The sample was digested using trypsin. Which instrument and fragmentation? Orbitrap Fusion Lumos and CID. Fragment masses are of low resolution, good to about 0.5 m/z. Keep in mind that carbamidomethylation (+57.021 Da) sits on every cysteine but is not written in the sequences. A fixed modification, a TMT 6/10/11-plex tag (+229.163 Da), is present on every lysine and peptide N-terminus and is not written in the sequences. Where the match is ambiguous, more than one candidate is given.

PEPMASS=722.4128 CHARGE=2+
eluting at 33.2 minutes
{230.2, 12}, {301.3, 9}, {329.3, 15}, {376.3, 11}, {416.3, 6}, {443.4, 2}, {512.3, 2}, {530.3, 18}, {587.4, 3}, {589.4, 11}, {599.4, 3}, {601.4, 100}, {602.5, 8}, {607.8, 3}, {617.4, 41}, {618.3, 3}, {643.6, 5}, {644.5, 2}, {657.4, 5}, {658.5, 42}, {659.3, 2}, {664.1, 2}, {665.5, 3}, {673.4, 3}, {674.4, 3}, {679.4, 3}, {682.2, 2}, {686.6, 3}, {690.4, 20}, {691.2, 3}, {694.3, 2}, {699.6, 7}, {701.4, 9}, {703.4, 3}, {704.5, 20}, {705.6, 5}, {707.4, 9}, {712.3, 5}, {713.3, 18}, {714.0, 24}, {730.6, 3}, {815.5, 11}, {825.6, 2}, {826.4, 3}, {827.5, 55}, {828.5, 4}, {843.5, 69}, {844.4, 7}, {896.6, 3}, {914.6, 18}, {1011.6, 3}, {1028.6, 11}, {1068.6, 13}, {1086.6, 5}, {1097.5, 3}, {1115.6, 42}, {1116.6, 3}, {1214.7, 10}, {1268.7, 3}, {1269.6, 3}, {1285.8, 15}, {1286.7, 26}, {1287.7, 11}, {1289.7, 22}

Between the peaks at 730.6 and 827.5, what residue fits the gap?
The gap amounts to 96.9; the matching residue is proline (P) at residue mass 97.1.

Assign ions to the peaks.
301.3	a1
329.3	b1
376.3	y1
416.3	b2
512.3	b3-H2O
530.3	b3
589.4	a4
599.4	b4-H2O
601.4	y3
602.5	y3 M+1
617.4	b4
618.3	b4 M+1
730.6	y4
815.5	a6
825.6	b6-H2O
826.4	b6-NH3
827.5	y5
828.5	y5 M+1
843.5	b6
844.4	b6 M+1
896.6	y6-H2O
914.6	y6
1011.6	y7-NH3
1028.6	y7
1068.6	b8
1097.5	y8-H2O
1115.6	y8
1116.6	y8 M+1

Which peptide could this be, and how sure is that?
VSNSPEPQK [high]

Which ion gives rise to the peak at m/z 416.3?
The peak at m/z 416.3 belongs to b2, i.e. the first 2 residues (VS), charge 1+.

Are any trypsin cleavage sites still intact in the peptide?
No, none.

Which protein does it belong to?
C-Jun-amino-terminal kinase-interacting protein 4 (SPAG9, O60271), residues 248 to 256.

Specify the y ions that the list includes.
y1, y3, y4, y5, y6, y7 and y8.